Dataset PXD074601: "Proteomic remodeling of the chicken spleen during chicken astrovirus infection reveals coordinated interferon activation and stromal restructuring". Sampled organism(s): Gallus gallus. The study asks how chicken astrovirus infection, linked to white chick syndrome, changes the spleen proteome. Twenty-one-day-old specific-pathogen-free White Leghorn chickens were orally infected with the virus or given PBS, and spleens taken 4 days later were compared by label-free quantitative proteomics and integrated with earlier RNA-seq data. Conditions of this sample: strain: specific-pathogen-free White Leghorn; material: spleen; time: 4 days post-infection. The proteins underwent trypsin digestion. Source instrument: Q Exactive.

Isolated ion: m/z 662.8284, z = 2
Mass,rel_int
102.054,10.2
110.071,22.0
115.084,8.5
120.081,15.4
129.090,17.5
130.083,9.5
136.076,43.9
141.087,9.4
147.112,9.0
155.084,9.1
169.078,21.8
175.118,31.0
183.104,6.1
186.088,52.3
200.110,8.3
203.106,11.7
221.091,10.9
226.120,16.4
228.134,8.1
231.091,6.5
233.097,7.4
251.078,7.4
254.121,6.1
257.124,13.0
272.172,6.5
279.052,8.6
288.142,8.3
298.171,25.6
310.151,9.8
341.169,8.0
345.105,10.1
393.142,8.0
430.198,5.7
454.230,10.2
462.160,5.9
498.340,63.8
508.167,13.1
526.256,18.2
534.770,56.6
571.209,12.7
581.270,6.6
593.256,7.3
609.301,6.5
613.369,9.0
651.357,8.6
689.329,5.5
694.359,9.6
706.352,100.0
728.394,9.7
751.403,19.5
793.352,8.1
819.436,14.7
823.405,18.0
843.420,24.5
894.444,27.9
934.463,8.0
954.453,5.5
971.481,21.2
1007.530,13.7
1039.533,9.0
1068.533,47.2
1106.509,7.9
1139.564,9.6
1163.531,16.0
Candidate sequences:
* GQAPQDDDPLLR | 99%
PTMs: none
Calculated mass: 1323.6419 Da
Error: +0.3 ppm
Matched intensity: 35%
Bonds covered: 8 of 11
Marked peaks: {"y4": 498.340, "y9^2": 534.770, "b2": 186.088, "y9": 1068.533, "y1": 175.118, "y7": 843.420, "y8": 971.481, "y9-NH3^2": 526.256, "b3": 257.124, "y6": 728.394, "y10": 1139.564, "y5": 613.369, "y8-NH3": 954.453}
Apparently also in the isolation window: YGGDDIPSSPYR/2 at m/z 663.80, with b2 221.091, b4 393.142, b5 508.167, y5 609.301, y6 706.352, y7 819.436, y8 934.463, y10 1106.509, y11 1163.531